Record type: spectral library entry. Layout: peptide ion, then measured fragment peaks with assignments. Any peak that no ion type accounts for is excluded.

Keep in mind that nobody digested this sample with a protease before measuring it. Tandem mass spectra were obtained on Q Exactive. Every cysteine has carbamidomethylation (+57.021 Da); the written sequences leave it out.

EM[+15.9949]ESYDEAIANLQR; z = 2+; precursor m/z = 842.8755
175.119|244 <y1>
213.087|178 <b2-CH4SO>
259.075|750 <b2-H2O>
277.086|261 <b2>
286.151|56 <y2-NH3>
303.179|147 <y2>
316.114|56 <int(DEA)>
342.130|56 <b3-CH4SO>
388.118|349 <b3-H2O>
416.262|226 <y3>
475.149|239 <b4-H2O>
530.306|246 <y4>
584.316|81 <y5-NH3>
601.342|1000 <y5>
638.211|57 <b5-H2O>
714.427|570 <y6>
785.460|461 <y7>
914.507|531 <y8>
1029.531|786 <y9>
1192.596|480 <y10>
1279.636|497 <y11>
1390.659|94 <y12-H2O>
1408.679|325 <y12>
Certainty: confident, 99%

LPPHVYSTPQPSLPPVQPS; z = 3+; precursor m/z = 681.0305
169.134|69 <int(PV-CO)>
185.092|55 <y2-H2O>
195.113|47 <int(PP)>
197.129|57 <int(PV)>
203.103|1000 <y2>
211.145|18 <b2>
226.119|122 <int(PQ)>
235.119|33 <int(PH)>
280.165|38 <int(PSL-H2O)>
294.181|207 <int(PPV)>
298.176|17 <int(PSL)>
313.151|54 <y3-H2O>
325.187|115 <int(PVQ)>
422.240|602 <int(PPVQ)>
431.242|60 <int(PPHV)>
445.256|15 <b4>
516.329|20 <a5>
523.287|33 <int(PQPSL)>
544.325|77 <b5>
591.349|33 <int(PSLPPV)>
594.304|61 <int(PPHVY)>
606.324|33 <y6-H2O>
624.336|163 <y6>
707.387|51 <b6>
719.409|88 <y7-H2O>
794.423|20 <b7>
867.475|42 <a8>
877.457|105 <b8-H2O>
895.467|216 <b8>
921.504|18 <y9>
1120.582|125 <b10>
1286.654|51 <b12-H2O>
1304.662|85 <b12>
1316.694|15 <y13-H2O>
1389.761|56 <a13>
1399.735|59 <b13-H2O>
1417.747|192 <b13>
Certainty: confident, 99%